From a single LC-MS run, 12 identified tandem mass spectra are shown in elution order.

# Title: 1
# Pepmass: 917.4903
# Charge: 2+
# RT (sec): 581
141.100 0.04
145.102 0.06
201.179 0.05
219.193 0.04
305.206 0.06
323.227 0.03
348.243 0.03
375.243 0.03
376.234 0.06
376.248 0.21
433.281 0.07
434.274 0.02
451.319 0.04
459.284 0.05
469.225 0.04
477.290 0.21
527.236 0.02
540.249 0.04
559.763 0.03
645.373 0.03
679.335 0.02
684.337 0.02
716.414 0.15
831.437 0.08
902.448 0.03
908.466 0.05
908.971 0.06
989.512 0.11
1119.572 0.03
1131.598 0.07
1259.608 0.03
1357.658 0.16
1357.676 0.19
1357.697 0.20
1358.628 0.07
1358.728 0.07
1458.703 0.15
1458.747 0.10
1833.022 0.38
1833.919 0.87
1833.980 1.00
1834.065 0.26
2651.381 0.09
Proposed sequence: [iTRAQ8plex]-ATPEAASADAAVQTAR
ID confidence: strong
Theoretical neutral mass: 1832.9535 Da
Explained intensity: 25%
Residues whose order the peaks leave open: P3-A6, S7-A8, A11-R16
Ion assignments:
| m/z | ion |
|---|---|
| 645.373 | y6 |
| 716.414 | y7 |
| 831.437 | y8 |
| 989.512 | y10 |
| 1357.676 | y14 |
| 679.335 | y14²⁺ |
| 1458.703 | y15 |
| 376.248 | b1 |
| 477.290 | b2 |
| 459.284 | b2-H2O |
| 908.466 | parent-H2O²⁺ |
| 908.971 | parent-NH3²⁺ |

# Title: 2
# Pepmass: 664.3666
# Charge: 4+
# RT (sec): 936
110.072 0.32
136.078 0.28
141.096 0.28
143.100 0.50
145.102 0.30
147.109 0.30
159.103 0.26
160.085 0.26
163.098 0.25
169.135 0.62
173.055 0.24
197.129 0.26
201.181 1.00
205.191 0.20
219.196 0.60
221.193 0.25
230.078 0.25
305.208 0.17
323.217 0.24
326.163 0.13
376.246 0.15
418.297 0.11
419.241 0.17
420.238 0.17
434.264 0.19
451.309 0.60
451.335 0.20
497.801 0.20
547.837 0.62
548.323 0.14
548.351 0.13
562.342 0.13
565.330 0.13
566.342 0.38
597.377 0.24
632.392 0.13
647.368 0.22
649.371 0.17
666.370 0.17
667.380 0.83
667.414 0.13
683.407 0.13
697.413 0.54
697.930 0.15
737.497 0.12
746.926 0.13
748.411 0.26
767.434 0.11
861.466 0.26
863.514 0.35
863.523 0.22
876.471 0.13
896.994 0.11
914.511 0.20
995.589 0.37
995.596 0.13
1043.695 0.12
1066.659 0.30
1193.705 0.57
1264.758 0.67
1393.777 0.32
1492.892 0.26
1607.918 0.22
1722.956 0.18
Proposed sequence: [iTRAQ8plex]-K[iTRAQ8plex]EEVVAEVNGGAPVTDK[iTRAQ8plex]
ID confidence: very strong
Theoretical neutral mass: 2653.5055 Da
Explained intensity: 24%
Residues whose order the peaks leave open: K1-E3, N9-A12, P13-V14, D16-K17
Ion assignments:
| m/z | ion |
|---|---|
| 566.342 | y2 |
| 667.380 | y3 |
| 863.514 | y5 |
| 995.596 | b3 |
| 547.837 | b4²⁺ |
| 597.377 | b5²⁺ |
| 1264.758 | b6 |
| 697.413 | b7²⁺ |
| 1492.892 | b8 |
| 649.371 | y3-H2O |

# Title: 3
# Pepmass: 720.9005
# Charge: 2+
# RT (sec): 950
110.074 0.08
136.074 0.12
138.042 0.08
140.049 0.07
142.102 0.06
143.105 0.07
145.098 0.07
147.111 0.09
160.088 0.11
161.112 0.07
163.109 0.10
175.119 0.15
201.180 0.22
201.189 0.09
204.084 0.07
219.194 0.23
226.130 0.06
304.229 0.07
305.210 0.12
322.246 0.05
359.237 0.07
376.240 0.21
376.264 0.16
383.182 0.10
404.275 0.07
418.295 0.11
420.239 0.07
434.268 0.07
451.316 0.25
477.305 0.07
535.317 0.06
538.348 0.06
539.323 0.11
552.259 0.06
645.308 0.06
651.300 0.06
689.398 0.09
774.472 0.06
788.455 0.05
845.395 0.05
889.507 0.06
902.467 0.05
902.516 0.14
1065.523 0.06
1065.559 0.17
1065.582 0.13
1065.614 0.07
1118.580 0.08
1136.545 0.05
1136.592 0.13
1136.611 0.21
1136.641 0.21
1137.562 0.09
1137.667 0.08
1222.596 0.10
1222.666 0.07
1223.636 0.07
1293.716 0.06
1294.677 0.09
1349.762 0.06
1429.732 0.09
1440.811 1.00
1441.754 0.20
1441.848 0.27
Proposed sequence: [iTRAQ8plex]-AYGGVLSGSAVR
ID confidence: strong
Theoretical neutral mass: 1439.8039 Da
Explained intensity: 25%
Residues whose order the peaks leave open: L6-V11
Ion assignments:
| m/z | ion |
|---|---|
| 175.119 | y1 |
| 689.398 | y7 |
| 788.455 | y8 |
| 902.516 | y10 |
| 1065.559 | y11 |
| 539.323 | b2 |
| 1440.811 | parent |
| 136.074 | imm. Y |

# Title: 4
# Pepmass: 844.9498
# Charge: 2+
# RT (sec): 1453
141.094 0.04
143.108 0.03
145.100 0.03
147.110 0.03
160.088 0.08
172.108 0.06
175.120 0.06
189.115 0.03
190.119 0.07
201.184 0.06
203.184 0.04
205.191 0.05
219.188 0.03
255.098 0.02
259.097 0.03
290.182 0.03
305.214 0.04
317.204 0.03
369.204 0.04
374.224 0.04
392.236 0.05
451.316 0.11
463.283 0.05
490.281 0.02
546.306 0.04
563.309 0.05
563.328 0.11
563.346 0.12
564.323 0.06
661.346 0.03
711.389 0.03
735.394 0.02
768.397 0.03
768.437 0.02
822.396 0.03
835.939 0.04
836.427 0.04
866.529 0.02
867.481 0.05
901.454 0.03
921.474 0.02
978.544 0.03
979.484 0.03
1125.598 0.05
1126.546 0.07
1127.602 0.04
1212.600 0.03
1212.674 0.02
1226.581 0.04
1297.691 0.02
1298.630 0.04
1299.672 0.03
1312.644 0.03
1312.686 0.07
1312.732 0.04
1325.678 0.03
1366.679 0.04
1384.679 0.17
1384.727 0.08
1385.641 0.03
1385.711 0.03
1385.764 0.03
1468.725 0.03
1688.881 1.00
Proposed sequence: [iTRAQ8plex]-SATFGVSGDGFIAR
ID confidence: very strong
Theoretical neutral mass: 1687.8836 Da
Explained intensity: 45%
Residues whose order the peaks leave open: S7-D9, G10-A13
Ion assignments:
| m/z | ion |
|---|---|
| 175.120 | y1 |
| 563.328 | y5 |
| 822.396 | y8 |
| 921.474 | y9 |
| 392.236 | b1 |
| 463.283 | b2 |
| 564.323 | b3 |
| 711.389 | b4 |
| 867.481 | b6 |
| 1126.546 | b9 |
| 546.306 | y5-NH3 |
| 1312.644 | b11-H2O |
| 835.939 | parent-H2O²⁺ |
| 836.427 | parent-NH3²⁺ |
| 1688.881 | parent |

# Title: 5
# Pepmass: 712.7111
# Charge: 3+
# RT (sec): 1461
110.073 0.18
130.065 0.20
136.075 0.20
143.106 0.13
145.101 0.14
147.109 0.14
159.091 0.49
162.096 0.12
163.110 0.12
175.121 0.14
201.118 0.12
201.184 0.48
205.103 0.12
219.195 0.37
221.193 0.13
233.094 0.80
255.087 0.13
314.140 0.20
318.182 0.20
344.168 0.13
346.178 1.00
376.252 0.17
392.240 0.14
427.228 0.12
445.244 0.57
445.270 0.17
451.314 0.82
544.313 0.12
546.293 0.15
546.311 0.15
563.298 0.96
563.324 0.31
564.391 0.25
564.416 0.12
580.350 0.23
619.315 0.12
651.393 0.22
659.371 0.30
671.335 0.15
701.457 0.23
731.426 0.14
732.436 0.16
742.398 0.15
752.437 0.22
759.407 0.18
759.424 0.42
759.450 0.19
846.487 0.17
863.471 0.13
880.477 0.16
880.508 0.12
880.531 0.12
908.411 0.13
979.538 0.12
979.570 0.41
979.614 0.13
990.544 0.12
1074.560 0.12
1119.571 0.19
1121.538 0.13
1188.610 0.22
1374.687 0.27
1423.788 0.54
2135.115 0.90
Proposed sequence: [iTRAQ8plex]-AQDLSGNMWQHLK[iTRAQ8plex]
ID confidence: very strong
Theoretical neutral mass: 2135.1407 Da
Explained intensity: 15%
Residues whose order the peaks leave open: Q2-D3, L4-M8, W9-Q10
Ion assignments:
| m/z | ion |
|---|---|
| 451.314 | y1 |
| 564.391 | y2 |
| 701.457 | y3 |
| 759.407 | y10²⁺ |
| 376.252 | b1 |
| 1121.538 | b8 |
| 110.073 | imm. H |
| 159.091 | imm. W |

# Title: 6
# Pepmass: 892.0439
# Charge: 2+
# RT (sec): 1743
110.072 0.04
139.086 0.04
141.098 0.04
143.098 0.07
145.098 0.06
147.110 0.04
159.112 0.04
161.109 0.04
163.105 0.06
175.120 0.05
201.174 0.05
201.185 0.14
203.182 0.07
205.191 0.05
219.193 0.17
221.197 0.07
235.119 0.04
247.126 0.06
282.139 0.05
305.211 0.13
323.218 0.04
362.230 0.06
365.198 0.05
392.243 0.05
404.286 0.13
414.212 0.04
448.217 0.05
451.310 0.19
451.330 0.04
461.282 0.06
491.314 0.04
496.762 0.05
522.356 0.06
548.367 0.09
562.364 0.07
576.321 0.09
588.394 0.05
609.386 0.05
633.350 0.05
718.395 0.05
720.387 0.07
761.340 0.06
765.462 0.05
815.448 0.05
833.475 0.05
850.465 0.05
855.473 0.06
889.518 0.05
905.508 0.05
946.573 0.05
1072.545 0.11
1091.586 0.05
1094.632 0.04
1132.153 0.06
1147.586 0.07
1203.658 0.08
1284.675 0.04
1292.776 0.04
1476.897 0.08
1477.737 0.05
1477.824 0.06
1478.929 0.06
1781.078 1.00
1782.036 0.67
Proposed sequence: [iTRAQ8plex]-SVAIETLVGGTK[iTRAQ8plex]
ID confidence: strong
Theoretical neutral mass: 1782.0712 Da
Explained intensity: 11%
Residues whose order the peaks leave open: A3-T6, V8-G9, G10-T11
Ion assignments:
| m/z | ion |
|---|---|
| 451.310 | y1 |
| 609.386 | y3 |
| 765.462 | y5 |
| 1292.776 | y10 |
| 392.243 | b1 |
| 491.314 | b2 |
| 905.508 | b6 |
| 305.211 | tag ion |

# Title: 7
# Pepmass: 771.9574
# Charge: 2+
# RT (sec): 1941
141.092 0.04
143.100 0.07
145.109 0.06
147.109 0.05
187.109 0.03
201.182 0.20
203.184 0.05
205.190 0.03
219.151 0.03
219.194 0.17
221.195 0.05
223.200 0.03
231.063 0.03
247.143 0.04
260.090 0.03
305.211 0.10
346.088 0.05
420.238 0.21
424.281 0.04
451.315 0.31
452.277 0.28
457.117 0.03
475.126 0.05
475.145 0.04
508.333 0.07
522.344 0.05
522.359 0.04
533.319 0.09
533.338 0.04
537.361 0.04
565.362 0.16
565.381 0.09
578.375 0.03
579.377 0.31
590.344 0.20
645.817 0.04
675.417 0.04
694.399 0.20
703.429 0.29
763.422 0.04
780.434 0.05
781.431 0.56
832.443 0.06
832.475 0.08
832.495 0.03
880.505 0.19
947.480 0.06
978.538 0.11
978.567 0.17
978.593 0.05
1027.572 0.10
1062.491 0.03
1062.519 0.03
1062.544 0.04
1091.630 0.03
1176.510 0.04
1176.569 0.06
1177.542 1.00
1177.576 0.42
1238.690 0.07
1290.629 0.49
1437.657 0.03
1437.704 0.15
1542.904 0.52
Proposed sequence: [iTRAQ8plex]-FIPEMIGK[iTRAQ8plex]
ID confidence: strong
Theoretical neutral mass: 1541.9101 Da
Explained intensity: 21%
Residues whose order the peaks leave open: P3-I6
Ion assignments:
| m/z | ion |
|---|---|
| 451.315 | y1 |
| 508.333 | y2 |
| 978.567 | y6 |
| 1091.630 | y7 |
| 452.277 | b1 |
| 565.362 | b2 |
| 424.281 | a1 |
| 537.361 | a2 |
| 1542.904 | parent |
| 305.211 | tag ion |

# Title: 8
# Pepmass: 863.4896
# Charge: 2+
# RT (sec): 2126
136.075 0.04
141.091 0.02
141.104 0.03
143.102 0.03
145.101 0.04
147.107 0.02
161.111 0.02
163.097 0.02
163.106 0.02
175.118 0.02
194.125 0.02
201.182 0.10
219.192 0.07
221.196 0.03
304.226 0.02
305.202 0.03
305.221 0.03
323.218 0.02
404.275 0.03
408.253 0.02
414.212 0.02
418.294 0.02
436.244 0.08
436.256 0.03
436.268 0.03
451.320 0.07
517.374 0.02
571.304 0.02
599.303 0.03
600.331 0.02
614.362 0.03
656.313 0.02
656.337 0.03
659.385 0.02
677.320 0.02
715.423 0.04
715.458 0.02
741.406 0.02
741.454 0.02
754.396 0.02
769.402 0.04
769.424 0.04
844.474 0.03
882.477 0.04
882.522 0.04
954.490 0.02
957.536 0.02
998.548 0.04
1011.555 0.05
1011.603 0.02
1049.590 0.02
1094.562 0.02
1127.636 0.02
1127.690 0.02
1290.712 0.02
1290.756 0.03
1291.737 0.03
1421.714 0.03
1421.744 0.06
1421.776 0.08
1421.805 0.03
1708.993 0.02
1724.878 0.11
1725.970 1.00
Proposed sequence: [iTRAQ8plex]-MYGLIETYK[iTRAQ8plex]
ID confidence: strong
Theoretical neutral mass: 1724.9633 Da
Explained intensity: 47%
Residues whose order the peaks leave open: Y2-G3, T7-Y8
Ion assignments:
| m/z | ion |
|---|---|
| 451.320 | y1 |
| 715.423 | y3 |
| 844.474 | y4 |
| 1290.712 | y8 |
| 436.256 | b1 |
| 656.337 | b3 |
| 769.424 | b4 |
| 882.522 | b5 |
| 1011.555 | b6 |
| 408.253 | a1 |
| 1725.970 | parent |
| 136.075 | imm. Y |

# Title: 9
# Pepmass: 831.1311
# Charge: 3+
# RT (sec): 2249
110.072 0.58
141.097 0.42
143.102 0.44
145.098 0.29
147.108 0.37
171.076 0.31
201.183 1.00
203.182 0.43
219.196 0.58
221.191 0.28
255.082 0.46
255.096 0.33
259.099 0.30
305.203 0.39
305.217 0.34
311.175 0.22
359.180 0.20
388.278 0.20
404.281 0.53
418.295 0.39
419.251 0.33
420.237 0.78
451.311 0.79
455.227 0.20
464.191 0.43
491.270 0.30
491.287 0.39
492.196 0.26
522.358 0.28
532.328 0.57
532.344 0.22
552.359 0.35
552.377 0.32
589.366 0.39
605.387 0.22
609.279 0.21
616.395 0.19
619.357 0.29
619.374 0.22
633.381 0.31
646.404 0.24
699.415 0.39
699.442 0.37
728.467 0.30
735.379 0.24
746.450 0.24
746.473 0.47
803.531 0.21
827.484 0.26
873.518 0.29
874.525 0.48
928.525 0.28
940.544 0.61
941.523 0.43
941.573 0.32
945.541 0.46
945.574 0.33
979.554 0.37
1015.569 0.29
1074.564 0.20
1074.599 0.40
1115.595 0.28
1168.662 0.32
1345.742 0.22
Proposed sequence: [iTRAQ8plex]-VQTLQAETTSLSTQFTK[iTRAQ8plex]
ID confidence: very strong
Theoretical neutral mass: 2490.3791 Da
Explained intensity: 25%
Residues whose order the peaks leave open: T8-L11
Ion assignments:
| m/z | ion |
|---|---|
| 451.311 | y1 |
| 552.359 | y2 |
| 699.442 | y3 |
| 827.484 | y4 |
| 928.525 | y5 |
| 1015.569 | y6 |
| 404.281 | b1 |
| 532.344 | b2 |
| 633.381 | b3 |
| 746.473 | b4 |
| 874.525 | b5 |
| 945.574 | b6 |
| 1074.599 | b7 |
| 728.467 | b4-H2O |
| 1345.742 | b10-H2O |
| 605.387 | a3 |

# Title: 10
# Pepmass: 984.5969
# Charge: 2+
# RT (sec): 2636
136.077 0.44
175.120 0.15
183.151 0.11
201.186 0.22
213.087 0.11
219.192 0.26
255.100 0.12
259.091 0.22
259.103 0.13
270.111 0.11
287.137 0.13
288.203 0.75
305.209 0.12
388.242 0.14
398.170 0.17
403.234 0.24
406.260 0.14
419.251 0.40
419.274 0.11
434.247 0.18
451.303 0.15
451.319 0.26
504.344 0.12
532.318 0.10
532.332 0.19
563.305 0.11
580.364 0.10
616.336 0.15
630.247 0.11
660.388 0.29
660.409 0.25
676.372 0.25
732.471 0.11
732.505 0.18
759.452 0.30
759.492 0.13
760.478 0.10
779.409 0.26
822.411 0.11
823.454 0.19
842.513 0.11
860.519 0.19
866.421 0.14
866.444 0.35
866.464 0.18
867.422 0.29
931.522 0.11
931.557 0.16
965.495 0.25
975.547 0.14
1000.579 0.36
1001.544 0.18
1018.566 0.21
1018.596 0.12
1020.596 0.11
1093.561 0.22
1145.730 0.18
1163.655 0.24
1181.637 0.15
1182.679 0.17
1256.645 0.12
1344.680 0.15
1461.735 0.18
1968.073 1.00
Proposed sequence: [iTRAQ8plex]-EEIFGPVQSILK[iTRAQ8plex]
ID confidence: strong
Theoretical neutral mass: 1967.1553 Da
Explained intensity: 12%
Residues whose order the peaks leave open: G5-L11
Ion assignments:
| m/z | ion |
|---|---|
| 451.319 | y1 |
| 1145.730 | y8 |
| 434.247 | b1 |
| 563.305 | b2 |
| 676.372 | b3 |
| 823.454 | b4 |
| 759.452 | y11-NH3²⁺ |
| 406.260 | a1 |

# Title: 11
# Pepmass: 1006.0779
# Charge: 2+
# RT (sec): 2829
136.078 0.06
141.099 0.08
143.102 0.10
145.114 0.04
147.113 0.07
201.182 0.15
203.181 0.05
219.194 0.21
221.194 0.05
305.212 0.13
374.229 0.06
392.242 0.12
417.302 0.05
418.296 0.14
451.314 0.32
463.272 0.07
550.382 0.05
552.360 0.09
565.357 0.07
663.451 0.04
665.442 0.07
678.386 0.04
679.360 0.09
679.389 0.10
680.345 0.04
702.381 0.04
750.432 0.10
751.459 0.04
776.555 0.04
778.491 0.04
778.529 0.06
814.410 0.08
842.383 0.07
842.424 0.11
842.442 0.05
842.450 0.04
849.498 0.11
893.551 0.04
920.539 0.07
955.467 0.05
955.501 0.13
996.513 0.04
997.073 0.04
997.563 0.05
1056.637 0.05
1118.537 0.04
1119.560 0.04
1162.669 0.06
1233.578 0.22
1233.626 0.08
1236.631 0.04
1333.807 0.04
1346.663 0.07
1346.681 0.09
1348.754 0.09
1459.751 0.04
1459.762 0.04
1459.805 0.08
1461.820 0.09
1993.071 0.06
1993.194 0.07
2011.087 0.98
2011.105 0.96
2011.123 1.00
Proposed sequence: [iTRAQ8plex]-SASEYLYDILTK[iTRAQ8plex]
ID confidence: very strong
Theoretical neutral mass: 2010.1135 Da
Explained intensity: 36%
Residues whose order the peaks leave open: A2-S3
Ion assignments:
| m/z | ion |
|---|---|
| 451.314 | y1 |
| 552.360 | y2 |
| 665.442 | y3 |
| 778.529 | y4 |
| 893.551 | y5 |
| 1056.637 | y6 |
| 1461.820 | y9 |
| 392.242 | b1 |
| 679.360 | b4 |
| 842.424 | b5 |
| 955.501 | b6 |
| 1233.578 | b8 |
| 1346.681 | b9 |
| 1459.762 | b10 |
| 997.073 | parent-H2O²⁺ |
| 997.563 | parent-NH3²⁺ |
| 2011.105 | parent |
| 136.078 | imm. Y |
| 305.212 | tag ion |

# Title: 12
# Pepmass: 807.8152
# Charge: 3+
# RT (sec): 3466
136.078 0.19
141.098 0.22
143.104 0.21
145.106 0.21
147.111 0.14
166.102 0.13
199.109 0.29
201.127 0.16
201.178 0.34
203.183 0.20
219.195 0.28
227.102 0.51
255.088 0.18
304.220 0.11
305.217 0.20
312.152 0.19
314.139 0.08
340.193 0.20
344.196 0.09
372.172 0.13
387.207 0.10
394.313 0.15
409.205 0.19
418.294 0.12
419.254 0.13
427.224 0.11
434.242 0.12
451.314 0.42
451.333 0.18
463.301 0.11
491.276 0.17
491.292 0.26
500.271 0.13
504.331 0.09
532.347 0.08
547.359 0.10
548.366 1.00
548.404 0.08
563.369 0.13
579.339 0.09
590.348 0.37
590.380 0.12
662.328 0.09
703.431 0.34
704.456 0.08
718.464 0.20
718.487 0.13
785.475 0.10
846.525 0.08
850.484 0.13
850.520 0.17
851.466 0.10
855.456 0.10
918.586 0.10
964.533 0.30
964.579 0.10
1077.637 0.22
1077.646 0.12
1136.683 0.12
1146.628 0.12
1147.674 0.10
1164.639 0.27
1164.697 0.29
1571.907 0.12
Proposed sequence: [iTRAQ8plex]-WVLFNLSPELSLGLPK[iTRAQ8plex]
ID confidence: very strong
Theoretical neutral mass: 2420.4293 Da
Explained intensity: 30%
Residues whose order the peaks leave open: S7-L10, S11-L12, G13-L14
Ion assignments:
| m/z | ion |
|---|---|
| 451.314 | y1 |
| 548.366 | y2 |
| 718.487 | y4 |
| 918.586 | y6 |
| 1571.907 | y12 |
| 491.292 | b1 |
| 590.348 | b2 |
| 703.431 | b3 |
| 850.520 | b4 |
| 964.533 | b5 |
| 1077.637 | b6 |
| 463.301 | a1 |

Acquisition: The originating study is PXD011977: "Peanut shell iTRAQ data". The sample was obtained from Arachis hypogaea. Digestion: trypsin. Instrument for these spectra: TripleTOF 5600.